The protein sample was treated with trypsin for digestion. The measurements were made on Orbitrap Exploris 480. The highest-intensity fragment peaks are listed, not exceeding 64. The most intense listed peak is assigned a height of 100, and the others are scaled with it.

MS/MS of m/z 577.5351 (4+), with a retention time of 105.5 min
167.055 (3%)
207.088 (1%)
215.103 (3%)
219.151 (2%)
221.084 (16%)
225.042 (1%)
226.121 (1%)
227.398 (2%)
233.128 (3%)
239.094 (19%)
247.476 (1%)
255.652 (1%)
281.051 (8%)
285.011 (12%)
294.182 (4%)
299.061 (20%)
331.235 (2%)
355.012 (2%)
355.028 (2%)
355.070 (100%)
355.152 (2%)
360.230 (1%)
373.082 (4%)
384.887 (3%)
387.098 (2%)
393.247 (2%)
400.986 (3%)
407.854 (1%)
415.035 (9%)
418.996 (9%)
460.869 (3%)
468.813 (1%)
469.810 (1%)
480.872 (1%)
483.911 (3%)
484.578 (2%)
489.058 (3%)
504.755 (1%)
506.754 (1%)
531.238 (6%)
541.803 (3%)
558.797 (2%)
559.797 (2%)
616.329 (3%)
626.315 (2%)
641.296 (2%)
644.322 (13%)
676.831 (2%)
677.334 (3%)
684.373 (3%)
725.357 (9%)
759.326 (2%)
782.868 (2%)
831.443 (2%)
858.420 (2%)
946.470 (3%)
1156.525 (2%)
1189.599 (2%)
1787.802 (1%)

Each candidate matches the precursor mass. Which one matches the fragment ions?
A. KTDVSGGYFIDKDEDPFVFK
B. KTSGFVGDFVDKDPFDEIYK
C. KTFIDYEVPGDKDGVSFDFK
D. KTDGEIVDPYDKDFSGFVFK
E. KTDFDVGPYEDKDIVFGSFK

Selected: D, KTDGEIVDPYDKDFSGFVFK.

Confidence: confident
Identified fragments:
- y2, 294.182
- y3, 393.247
- y6, 684.373
- y7, 831.443
- y8, 946.470
- y10, 1189.599
- y11^2+, 676.831
- y12^2+, 725.357
- y12^3+, 483.911
- y13^2+, 782.868
- b5, 531.238
- b6, 644.322
- b8, 858.420
- b6-H2O, 626.315
- a6, 616.329
- y11^2+ iso1, 677.334